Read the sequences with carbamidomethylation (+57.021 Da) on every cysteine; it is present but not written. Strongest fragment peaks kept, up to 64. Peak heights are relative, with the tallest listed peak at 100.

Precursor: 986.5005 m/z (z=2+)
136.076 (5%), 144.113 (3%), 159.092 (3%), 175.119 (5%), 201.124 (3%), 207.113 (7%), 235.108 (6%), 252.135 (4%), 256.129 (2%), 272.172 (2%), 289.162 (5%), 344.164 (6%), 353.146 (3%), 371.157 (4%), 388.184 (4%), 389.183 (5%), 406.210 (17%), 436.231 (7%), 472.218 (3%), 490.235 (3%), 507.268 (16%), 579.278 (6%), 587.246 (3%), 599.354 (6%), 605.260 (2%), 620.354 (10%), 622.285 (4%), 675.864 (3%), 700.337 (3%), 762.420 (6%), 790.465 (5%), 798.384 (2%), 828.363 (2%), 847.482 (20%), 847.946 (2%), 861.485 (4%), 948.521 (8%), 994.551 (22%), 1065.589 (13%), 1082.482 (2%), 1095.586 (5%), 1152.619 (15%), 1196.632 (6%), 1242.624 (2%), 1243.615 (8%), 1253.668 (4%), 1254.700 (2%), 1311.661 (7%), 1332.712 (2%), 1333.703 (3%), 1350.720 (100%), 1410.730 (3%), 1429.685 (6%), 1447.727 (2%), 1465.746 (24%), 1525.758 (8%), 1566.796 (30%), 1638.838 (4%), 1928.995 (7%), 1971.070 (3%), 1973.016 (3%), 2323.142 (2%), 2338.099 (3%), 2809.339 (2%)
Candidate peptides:
  AYK[+43.0058]TDPTSAFGGIIAFNR - 90%
Formula: C89H134N24O27; Precursor mass error: +0.7 ppm; Cleavages seen: 14 of 17; Neutral mass: 1970.986 Da
Interpreted peaks: y1 = 175.119 | y2 = 289.162 | y3 = 436.231 | y4 = 507.268 | y5 = 620.354 | y7 = 790.465 | y8 = 847.482 | y9 = 994.551 | y10 = 1065.589 | y11 = 1152.619 | y12 = 1253.668 | y13 = 1350.720 | y13²⁺ = 675.864 | y15 = 1566.796 | b2 = 235.108 | b3 = 406.210 | b5 = 622.285 | b14 = 1465.746 | y13-H2O = 1332.712 | y13-NH3 = 1333.703 | b3-NH3 = 389.183 | b4-NH3 = 490.235 | b5-NH3 = 605.260 | b14-H2O = 1447.727 | a2 = 207.113 | K[+43.0058]TD internal = 388.184 | Imm-Y = 136.076

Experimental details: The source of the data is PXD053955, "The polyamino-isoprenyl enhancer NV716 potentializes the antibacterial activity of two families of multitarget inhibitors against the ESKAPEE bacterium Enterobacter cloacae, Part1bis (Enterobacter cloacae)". The biological source of the sample is Enterobacter cloacae. Sample conditions: strain: ATCC 23355; material: cell lysate; extract: streptavidin enrichment of click-labelled proteins. Enzyme: trypsin. Data acquired on Q Exactive Plus. The software merged each recognised isotope cluster into one peak at charge 1.